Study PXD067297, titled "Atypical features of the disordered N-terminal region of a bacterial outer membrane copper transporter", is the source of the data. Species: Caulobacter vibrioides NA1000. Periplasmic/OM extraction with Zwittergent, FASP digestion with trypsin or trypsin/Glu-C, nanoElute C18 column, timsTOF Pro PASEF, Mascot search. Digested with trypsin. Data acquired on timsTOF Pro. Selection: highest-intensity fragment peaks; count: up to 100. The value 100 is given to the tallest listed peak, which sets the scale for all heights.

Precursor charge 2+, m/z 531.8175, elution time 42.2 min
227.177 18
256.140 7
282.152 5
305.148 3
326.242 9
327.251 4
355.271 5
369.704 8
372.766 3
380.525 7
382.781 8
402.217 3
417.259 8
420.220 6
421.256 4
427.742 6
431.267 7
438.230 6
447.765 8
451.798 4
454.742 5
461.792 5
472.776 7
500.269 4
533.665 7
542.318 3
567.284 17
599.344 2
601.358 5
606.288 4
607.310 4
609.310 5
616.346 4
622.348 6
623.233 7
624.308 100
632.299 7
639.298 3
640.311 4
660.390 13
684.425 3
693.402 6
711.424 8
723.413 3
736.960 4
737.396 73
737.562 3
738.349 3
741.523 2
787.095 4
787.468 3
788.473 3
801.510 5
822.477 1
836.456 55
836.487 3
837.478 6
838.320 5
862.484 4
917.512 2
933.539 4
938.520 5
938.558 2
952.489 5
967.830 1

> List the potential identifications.
LLVIGFTSGR 0.99

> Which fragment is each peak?
420.220: y4 | 567.284: y5 +F | 624.308: y6 +G | 737.396: y7 +I | 836.456: y8 +V | 227.177: b2 +LL | 326.242: b3 +V | 402.217: y4-H2O | 606.288: y6-H2O

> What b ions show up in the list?
b2 and b3.